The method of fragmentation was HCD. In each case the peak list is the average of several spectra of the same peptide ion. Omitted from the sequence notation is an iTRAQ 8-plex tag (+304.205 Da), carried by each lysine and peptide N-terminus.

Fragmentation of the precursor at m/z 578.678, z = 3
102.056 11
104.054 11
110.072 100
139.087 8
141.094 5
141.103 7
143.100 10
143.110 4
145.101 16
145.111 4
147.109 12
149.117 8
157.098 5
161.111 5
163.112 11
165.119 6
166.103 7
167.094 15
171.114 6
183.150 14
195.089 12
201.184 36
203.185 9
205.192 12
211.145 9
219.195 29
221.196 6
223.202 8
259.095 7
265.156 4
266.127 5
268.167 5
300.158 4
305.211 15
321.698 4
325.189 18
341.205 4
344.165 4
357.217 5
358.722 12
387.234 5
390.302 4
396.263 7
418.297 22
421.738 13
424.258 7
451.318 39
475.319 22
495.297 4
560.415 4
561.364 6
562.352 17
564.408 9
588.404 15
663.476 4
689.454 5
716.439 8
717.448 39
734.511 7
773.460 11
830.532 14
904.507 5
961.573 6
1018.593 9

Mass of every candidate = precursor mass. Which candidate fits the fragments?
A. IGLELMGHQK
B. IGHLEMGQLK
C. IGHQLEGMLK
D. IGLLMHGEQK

(A)

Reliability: almost certain
Fragment annotation: 451.318 [y1 +K], 716.439 [y3 +HQ], 358.722 [y3(2+)], 773.460 [y4 +G], 387.234 [y4(2+)], 904.507 [y5 +M], 418.297 [b1 +I], 475.319 [b2 +G], 588.404 [b3 +L], 717.448 [b4 +E], 830.532 [b5 +L], 961.573 [b6 +M], 1018.593 [b7 +G], 561.364 [y2-18], 562.352 [y2-17], 390.302 [a1], 560.415 [a3], 689.454 [a4], 167.094 [int GH-28], 171.114 [int GL], 195.089 [int GH], 266.127 [int HQ], 300.158 [int GLE], 102.056 [Imm-E], 104.054 [Imm-M], 110.072 [Imm-H], 305.211 [whole tag]